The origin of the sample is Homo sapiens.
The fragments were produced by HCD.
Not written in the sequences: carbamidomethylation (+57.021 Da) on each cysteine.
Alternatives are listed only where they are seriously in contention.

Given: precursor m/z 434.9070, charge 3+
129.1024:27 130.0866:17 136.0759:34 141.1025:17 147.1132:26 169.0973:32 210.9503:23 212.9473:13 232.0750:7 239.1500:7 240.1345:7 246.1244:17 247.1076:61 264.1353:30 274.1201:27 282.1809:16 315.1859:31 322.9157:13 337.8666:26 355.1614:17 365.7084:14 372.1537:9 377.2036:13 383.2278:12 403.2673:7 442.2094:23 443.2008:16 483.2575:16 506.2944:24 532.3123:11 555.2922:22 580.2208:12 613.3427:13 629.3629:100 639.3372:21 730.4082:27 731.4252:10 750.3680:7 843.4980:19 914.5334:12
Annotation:
y1 +K	147.1132
y3 +QK	403.2673
y4 +E	532.3123
y5 +P	629.3629
y5++	315.1859
y6 +T	730.4082
y6++	365.7084
y7 +L	843.4980
y8 +A	914.5334
y9++ +P	506.2944
y9+++	337.8666
y1-H2O	129.1024
y1-NH3	130.0866
b2-H2O	274.1201
b3-NH3	372.1537
b4-H2O	442.2094
b4-NH3	443.2008
b5-H2O	555.2922
a2	264.1353
internal PA-CO	141.1025
internal PA	169.0973
internal PAL	282.1809
internal PEQ	355.1614
internal PALT	383.2278
internal PEQK	483.2575
Y immonium	136.0759
Peptide call: QYPALTPEQKK, probability 99%
Mods: none; Calculated mass: 1301.6980 Da; Bonds covered: 8 of 10; Protein: Fructose-bisphosphate aldolase A (ALDOA, P04075); Protein's organism: Homo sapiens; Neutral mass: 1301.699 Da